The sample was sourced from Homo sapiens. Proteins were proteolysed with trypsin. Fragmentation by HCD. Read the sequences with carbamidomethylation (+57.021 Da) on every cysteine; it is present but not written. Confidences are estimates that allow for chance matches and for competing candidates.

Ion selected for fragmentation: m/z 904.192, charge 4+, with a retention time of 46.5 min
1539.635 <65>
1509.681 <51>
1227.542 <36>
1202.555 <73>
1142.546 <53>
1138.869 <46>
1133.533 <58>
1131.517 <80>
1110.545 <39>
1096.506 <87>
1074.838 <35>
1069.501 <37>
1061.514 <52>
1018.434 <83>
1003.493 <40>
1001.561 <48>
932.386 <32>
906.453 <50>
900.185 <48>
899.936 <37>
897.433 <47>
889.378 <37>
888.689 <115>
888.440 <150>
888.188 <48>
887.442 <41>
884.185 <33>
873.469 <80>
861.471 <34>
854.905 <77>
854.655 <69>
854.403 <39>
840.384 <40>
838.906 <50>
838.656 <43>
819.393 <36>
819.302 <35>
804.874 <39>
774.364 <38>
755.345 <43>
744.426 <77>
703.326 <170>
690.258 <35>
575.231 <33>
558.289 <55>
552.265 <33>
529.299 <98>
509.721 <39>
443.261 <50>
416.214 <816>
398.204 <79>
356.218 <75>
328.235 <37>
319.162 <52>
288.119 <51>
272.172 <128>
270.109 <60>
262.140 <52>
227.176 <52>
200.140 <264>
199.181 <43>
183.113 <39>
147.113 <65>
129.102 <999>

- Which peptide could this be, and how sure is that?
  AKKDDTDDEIAKYDGKWEVEEM(+15.99)KESKLPGDK
Posterior probability: 0.99

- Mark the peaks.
  129.102 -> y1-H2O; 147.113 -> y1; 183.113 -> b2-NH3; 200.140 -> b2; 262.140 -> y2; 270.109 -> int(PGD); 319.162 -> y3; 328.235 -> b3; 398.204 -> y4-H2O; 416.214 -> y4; 443.261 -> b4; 509.721 -> b9^2+; 529.299 -> y5; 558.289 -> b5; 744.426 -> y7; 774.364 -> b7; 804.874 -> b14^2+; 854.403 -> y29^4+; 854.655 -> y29^4+ iso1; 854.905 -> y29^4+ iso2; 873.469 -> y8; 888.188 -> precursor-CH4SO^4+; 888.440 -> precursor-CH4SO^4+ iso1; 888.689 -> precursor-CH4SO^4+ iso2; 897.433 -> b16^2+; 899.936 -> precursor-NH3^4+; 900.185 -> precursor-NH3^4+ iso1; 1001.561 -> y9; 1003.493 -> y17^2+; 1018.434 -> b9; 1110.545 -> y19-CH4SO^2+; 1131.517 -> b10; 1133.533 -> y19-H2O^2+; 1138.869 -> y29^3+; 1142.546 -> y19^2+; 1202.555 -> b11